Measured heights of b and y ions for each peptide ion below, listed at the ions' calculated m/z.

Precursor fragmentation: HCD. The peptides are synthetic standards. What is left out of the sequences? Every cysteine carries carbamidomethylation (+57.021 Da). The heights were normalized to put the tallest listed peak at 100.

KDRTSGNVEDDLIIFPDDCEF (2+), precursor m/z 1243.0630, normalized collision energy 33
1. 166.086;1 [y1]
2. 244.129;1 [b2]
3. 295.129;2 [y2]
4. 400.230;1 [b3]
5. 455.159;7 [y3]
6. 551.760;2 [b10++]
7. 570.186;2 [y4]
8. 609.273;17 [b11++]
9. 665.815;25 [b12++]
10. 722.357;18 [b13++]
11. 759.374;4 [b7]
12. 778.899;9 [b14++]
13. 782.266;100 [y6]
14. 852.434;3 [b15++]
15. 858.443;4 [b8]
16. 929.335;55 [y7]
17. 987.485;7 [b9]
18. 1042.419;1 [y8]
19. 1102.512;17 [b10]
20. 1217.539;22 [b11]
21. 1330.623;6 [b12]
22. 1443.707;10 [b13]
23. 1556.792;5 [b14]

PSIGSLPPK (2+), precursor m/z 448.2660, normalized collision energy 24
1. 147.113;11 [y1]
2. 185.092;51 [b2]
3. 244.166;22 [y2]
4. 298.176;10 [b3]
5. 341.218;79 [y3]
6. 355.198;5 [b4]
7. 442.230;5 [b5]
8. 454.302;4 [y4]
9. 541.334;9 [y5]
10. 555.314;16 [b6]
11. 598.356;76 [y6]
12. 652.366;8 [b7]
13. 711.440;82 [y7]
14. 749.419;12 [b8]
15. 798.472;100 [y8]

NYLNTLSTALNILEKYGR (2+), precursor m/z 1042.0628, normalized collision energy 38
1. 175.119;13 [y1]
2. 232.140;15 [y2]
3. 278.114;77 [b2]
4. 391.198;77 [b3]
5. 395.204;25 [y3]
6. 505.241;6 [b4]
7. 523.299;47 [y4]
8. 588.840;1 [y10++]
9. 606.288;11 [b5]
10. 652.341;23 [y5]
11. 682.880;3 [y12++]
12. 719.372;3 [b6]
13. 739.422;3 [y13++]
14. 765.425;30 [y6]
15. 878.509;17 [y7]
16. 992.552;37 [y8]
17. 1105.636;38 [y9]
18. 1176.674;40 [y10]
19. 1277.721;45 [y11]
20. 1364.753;100 [y12]
21. 1477.837;34 [y13]
22. 1578.885;17 [y14]
23. 1692.928;15 [y15]
24. 1806.012;4 [y16]

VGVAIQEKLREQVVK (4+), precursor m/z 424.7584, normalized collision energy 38
1. 147.113;74 [y1]
2. 157.097;100 [b2]
3. 173.128;4 [y3++]
4. 246.181;45 [y2]
5. 256.166;7 [b3]
6. 327.203;5 [b4]
7. 345.250;8 [y3]
8. 379.730;1 [y6++]
9. 436.272;4 [y7++]
10. 457.277;5 [y11+++]
11. 473.308;3 [y4]
12. 480.956;3 [y12+++]
13. 500.319;10 [y8++]
14. 564.840;17 [y9++]
15. 602.351;4 [y5]
16. 612.359;7 [b11++]
17. 628.870;36 [y10++]
18. 685.412;18 [y11++]
19. 720.930;30 [y12++]
20. 758.452;10 [y6]
21. 871.536;15 [y7]
22. 999.631;15 [y8]
23. 1128.674;18 [y9]
24. 1223.711;3 [b11]
25. 1256.732;10 [y10]

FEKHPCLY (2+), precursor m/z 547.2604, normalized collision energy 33
1. 182.081;100 [y1]
2. 277.118;39 [b2]
3. 295.165;23 [y2]
4. 400.181;74 [b6++]
5. 409.205;10 [y6++]
6. 455.196;13 [y3]
7. 456.723;31 [b7++]
8. 473.726;11 [y7++]
9. 542.272;49 [b4]
10. 552.249;100 [y4]
11. 639.325;13 [b5]
12. 689.308;18 [y5]
13. 799.356;43 [b6]
14. 817.403;51 [y6]
15. 912.440;21 [b7]
16. 946.445;34 [y7]

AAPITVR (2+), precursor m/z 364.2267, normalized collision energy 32
1. 143.081;12 [b2]
2. 175.119;53 [y1]
3. 240.134;2 [b3]
4. 274.187;7 [y2]
5. 293.190;25 [y5++]
6. 375.235;100 [y3]
7. 488.319;76 [y4]
8. 585.372;49 [y5]

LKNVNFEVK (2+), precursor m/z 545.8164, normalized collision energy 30
1. 147.113;56 [y1]
2. 246.181;57 [y2]
3. 356.229;18 [b3]
4. 375.224;14 [y3]
5. 489.274;43 [y8++]
6. 522.292;27 [y4]
7. 569.341;11 [b5]
8. 716.409;6 [b6]
9. 735.404;100 [y6]
10. 845.452;24 [b7]
11. 944.520;7 [b8]
12. 977.541;31 [y8]

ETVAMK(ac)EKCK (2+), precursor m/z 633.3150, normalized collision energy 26
1. 147.113;14 [y1]
2. 231.098;24 [b2]
3. 307.143;23 [y2]
4. 330.166;17 [b3]
5. 401.203;17 [b4]
6. 433.217;14 [y6++]
7. 435.238;15 [y3]
8. 468.736;46 [y7++]
9. 518.270;72 [y8++]
10. 564.281;30 [y4]
11. 568.794;28 [y9++]
12. 734.387;47 [y5]
13. 865.427;56 [y6]
14. 936.464;100 [y7]
15. 1035.533;37 [y8]
16. 1119.517;15 [b9]

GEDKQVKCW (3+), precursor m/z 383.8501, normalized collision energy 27
1. 187.071;53 [b2]
2. 205.097;23 [y1]
3. 279.630;1 [b5++]
4. 296.649;1 [y4++]
5. 302.098;7 [b3]
6. 329.164;7 [b6++]
7. 365.128;62 [y2]
8. 393.211;6 [b7++]
9. 424.726;22 [y6++]
10. 430.193;14 [b4]
11. 473.227;31 [b8++]
12. 482.239;100 [y7++]
13. 493.223;59 [y3]
14. 546.761;8 [y8++]
15. 558.252;30 [b5]
16. 592.291;29 [y4]
17. 657.320;21 [b6]
18. 720.350;19 [y5]
19. 785.415;4 [b7]

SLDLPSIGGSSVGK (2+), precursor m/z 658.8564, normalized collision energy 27
1. 147.113;1 [y1]
2. 201.123;16 [b2]
3. 204.134;3 [y2]
4. 316.150;77 [b3]
5. 429.234;10 [b4]
6. 444.743;19 [y10++]
7. 501.285;6 [y11++]
8. 526.287;1 [b5]
9. 534.288;2 [y6]
10. 591.310;14 [y7]
11. 704.394;4 [y8]
12. 791.426;7 [y9]
13. 888.479;100 [y10]
14. 1001.563;5 [y11]
15. 1116.589;14 [y12]

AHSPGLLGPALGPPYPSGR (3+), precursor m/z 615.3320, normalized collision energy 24
1. 175.119;1 [y1]
2. 208.616;3 [y4++]
3. 209.103;3 [b2]
4. 296.135;3 [b3]
5. 338.674;3 [y6++]
6. 367.203;5 [b8++]
7. 387.201;100 [y7++]
8. 415.711;7 [y8++]
9. 415.730;12 [b9++]
10. 416.225;12 [y4]
11. 451.248;28 [b10++]
12. 472.253;4 [y9++]
13. 507.790;11 [b11++]
14. 536.301;15 [b12++]
15. 556.298;10 [y11++]
16. 563.294;5 [b6]
17. 579.289;3 [y5]
18. 584.809;6 [y12++]
19. 676.341;23 [y6]
20. 676.378;3 [b7]
21. 733.399;21 [b8]
22. 773.394;63 [y7]
23. 774.930;2 [y16++]
24. 818.446;1 [y17++]
25. 830.416;60 [y8]
26. 901.489;30 [b10]
27. 943.500;8 [y9]
28. 1014.573;12 [b11]
29. 1071.595;24 [b12]
30. 1111.589;1 [y11]

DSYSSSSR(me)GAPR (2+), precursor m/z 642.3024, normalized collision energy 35
1. 175.119;10 [y1]
2. 203.066;6 [b2]
3. 272.172;8 [y2]
4. 329.193;1 [y6++]
5. 343.209;3 [y3]
6. 366.130;3 [b3]
7. 372.709;3 [y7++]
8. 400.230;12 [y4]
9. 416.225;4 [y8++]
10. 453.162;2 [b4]
11. 541.273;3 [y10++]
12. 584.789;100 [y11++]
13. 884.374;1 [b8]
14. 1012.433;8 [b10]
15. 1109.486;2 [b11]